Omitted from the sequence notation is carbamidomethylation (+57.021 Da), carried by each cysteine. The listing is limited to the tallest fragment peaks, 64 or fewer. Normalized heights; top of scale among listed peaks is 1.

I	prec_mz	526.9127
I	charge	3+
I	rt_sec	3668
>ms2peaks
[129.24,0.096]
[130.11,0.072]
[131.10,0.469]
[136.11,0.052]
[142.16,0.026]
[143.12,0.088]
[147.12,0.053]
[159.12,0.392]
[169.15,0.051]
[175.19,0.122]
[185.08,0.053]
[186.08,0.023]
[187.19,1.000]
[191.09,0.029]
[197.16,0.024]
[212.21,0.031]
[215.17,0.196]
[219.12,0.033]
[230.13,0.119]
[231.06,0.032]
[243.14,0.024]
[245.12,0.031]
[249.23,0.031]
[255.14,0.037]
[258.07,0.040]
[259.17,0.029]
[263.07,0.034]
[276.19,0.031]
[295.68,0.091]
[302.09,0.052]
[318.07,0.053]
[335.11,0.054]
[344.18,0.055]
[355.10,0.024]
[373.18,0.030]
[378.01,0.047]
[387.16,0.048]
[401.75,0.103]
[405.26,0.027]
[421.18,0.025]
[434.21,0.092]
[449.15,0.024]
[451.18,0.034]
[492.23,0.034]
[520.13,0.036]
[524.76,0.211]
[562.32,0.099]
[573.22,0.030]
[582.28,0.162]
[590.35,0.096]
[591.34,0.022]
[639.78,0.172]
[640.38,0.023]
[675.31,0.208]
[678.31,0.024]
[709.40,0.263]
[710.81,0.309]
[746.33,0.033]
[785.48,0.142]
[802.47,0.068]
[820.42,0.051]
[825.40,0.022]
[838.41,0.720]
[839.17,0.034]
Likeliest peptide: SAAADDFVPDMQRR 99%
PTMs: none; Monoisotopic mass: 1577.7256 Da; Error: -5.9 ppm; Share of listed intensity explained: 39%; Taxon: Prymnesium parvum
Peaks accounted for: 131.10: a2, 159.12: b2, 710.81: y12^2+, 524.76: y8^2+, 675.31: y11^2+, 639.78: y10^2+, 582.28: y9^2+, 785.48: y6-NH3, 175.19: y1, 230.13: b3, 401.75: y6^2+, 590.35: y4, 802.47: y6, 678.31: b7, 591.34: y4 isotope

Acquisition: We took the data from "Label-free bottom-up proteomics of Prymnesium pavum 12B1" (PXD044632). Species sampled: Prymnesium parvum. Experimental condition: strain: 12B1; material: lyophilized cell pellet; extract: tryptic peptides (urea/SDS lysate). The proteins underwent trypsin digestion. Which instrument and fragmentation? Orbitrap Fusion and HCD. Low-resolution MS/MS; allow 0.5 m/z on fragment masses.